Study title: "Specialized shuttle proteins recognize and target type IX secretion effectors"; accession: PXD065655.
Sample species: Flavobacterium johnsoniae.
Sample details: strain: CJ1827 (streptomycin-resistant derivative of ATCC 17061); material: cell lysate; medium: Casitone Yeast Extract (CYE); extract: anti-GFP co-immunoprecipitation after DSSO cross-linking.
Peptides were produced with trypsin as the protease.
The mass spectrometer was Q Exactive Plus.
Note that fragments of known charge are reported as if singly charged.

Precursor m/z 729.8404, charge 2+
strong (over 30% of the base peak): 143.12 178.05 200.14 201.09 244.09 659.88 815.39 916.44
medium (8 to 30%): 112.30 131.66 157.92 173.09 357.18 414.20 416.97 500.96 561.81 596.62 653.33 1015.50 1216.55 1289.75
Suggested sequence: AENEVTYGYLD(cam)K
Confidence in the match: 35%
Could also be: -
Precursor neutral mass: 1457.666 Da
What each peak is: 916.44 y7; 201.09 b2; 815.39 y6; 1015.50 y8; 173.09 a2